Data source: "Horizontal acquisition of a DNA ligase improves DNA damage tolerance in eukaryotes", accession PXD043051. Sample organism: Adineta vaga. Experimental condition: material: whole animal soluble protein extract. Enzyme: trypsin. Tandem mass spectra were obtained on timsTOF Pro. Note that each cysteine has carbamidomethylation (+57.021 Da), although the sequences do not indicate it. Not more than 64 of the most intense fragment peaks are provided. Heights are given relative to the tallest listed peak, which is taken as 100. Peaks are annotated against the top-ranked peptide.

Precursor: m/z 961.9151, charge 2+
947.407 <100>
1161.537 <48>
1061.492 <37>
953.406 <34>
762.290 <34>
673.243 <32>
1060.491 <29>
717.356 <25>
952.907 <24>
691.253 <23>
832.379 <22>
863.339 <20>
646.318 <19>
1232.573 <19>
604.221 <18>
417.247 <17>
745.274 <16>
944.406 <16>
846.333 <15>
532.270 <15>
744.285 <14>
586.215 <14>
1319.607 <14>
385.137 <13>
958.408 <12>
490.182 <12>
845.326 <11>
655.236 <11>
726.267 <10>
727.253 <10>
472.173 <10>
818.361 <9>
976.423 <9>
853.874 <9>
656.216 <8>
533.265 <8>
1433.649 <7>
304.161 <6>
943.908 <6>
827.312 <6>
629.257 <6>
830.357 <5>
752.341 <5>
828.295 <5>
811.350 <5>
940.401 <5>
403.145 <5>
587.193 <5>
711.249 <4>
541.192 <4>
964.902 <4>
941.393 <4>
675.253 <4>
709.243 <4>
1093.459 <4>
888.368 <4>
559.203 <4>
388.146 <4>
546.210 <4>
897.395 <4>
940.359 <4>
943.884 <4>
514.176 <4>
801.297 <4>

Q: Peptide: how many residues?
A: A total of 18 residues.

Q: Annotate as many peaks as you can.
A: {"304.161": "y_2", "417.247": "y_3", "532.270": "y_4", "646.318": "y_5", "717.356": "y_6", "832.379": "y_7", "947.407": "y_8", "1060.491": "y_9", "1161.537": "y_10", "1232.573": "y_11", "1319.607": "y_12", "1433.649": "y_13", "818.361": "y_15²⁺", "853.874": "y_16²⁺", "897.395": "y_17²⁺", "403.145": "b_4", "490.182": "b_5", "604.221": "b_6", "691.253": "b_7", "762.290": "b_8", "863.339": "b_9", "976.423": "b_10", "385.137": "b_4-H2O", "472.173": "b_5-H2O", "586.215": "b_6-H2O", "587.193": "b_6-NH3", "673.243": "b_7-H2O", "744.285": "b_8-H2O", "845.326": "b_9-H2O", "958.408": "b_10-H2O", "952.907": "p-H2O²⁺", "953.406": "p-NH3²⁺", "388.146": "int(ADSN)", "1061.492": "y_9+i"}

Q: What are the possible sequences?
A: ESADSNSATIDDANDLER [almost certain, 99%]

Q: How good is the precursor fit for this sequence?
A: Calculated m/z: 961.9141; error: +1.0 ppm.

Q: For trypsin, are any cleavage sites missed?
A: Zero.

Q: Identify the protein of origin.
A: calcium/calmodulin-dependent protein kinase (EDS130_LOCUS19105, A0A814N058, Adineta ricciae), residues 472 to 489 (other genes whose proteins hold it: 2).